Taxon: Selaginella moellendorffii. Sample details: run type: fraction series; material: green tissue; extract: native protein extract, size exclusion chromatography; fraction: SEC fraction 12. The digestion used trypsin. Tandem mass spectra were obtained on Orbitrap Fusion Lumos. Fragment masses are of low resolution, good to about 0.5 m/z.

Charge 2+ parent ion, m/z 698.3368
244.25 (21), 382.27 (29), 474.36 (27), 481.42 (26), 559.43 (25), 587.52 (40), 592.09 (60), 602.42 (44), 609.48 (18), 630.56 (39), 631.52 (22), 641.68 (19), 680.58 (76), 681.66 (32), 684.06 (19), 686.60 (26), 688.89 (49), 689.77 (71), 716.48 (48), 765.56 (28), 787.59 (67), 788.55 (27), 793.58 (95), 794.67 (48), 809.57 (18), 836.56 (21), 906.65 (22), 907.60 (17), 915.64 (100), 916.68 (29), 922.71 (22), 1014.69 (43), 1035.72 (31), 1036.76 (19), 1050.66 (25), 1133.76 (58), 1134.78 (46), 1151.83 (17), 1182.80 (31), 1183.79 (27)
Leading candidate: W[Dioxidation]YVQAELQNGR - 0.90
PTMs: dioxidation on W1 | Formula: C61H90N18O20 | Monoisotopic mass: 1394.6579 Da | Mass error: +0.8 ppm | Share of listed intensity explained: 47% | Cleavages seen: 7 of 10 | Precursor neutral mass: 1394.659 Da
Explained peaks: y4 474.36, y5 587.52, y6 716.48, y7 787.59, y8 915.64, y9 1014.69, b2 382.27, b3 481.42, b4 609.48, b5 680.58, b6 809.57, b7 922.71, b8 1050.66, prec-H2O²⁺ 689.77, b5 13C 681.66, y7 13C 788.55, y8 13C 916.68